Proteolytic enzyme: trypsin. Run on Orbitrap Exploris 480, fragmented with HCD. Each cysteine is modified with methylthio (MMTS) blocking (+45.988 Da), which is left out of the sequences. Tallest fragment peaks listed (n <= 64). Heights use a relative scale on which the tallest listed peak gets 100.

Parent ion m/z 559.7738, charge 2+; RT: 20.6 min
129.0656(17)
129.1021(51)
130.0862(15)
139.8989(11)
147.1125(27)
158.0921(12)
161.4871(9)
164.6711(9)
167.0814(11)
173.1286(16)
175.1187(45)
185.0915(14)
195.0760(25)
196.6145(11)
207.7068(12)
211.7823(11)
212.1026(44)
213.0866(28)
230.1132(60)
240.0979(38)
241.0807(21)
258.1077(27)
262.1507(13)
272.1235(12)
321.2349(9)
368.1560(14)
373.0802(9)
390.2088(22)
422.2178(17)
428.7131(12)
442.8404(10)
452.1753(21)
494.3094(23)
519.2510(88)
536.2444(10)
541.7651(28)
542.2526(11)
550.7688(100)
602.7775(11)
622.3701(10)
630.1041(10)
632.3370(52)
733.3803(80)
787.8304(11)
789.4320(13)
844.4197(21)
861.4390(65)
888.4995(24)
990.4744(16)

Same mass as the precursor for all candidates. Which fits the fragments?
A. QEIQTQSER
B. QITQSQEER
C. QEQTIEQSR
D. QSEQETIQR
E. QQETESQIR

Option C.

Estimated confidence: 99%
Peak labels: y1-NH3+ = 158.0921, y1+ = 175.1187, a2+ = 230.1132, b2-H2O+ = 240.0979, b2-NH3+ = 241.0807, b2+ = 258.1077, y2+ = 262.1507, b3-H2O+ = 368.1560, y3+ = 390.2088, y7-H2O++ = 422.2178, y4+ = 519.2510, precursor-H2O++ = 550.7688, y5+ = 632.3370, y6+ = 733.3803, y7-NH3+ = 844.4197, y7+ = 861.4390, y8+ = 990.4744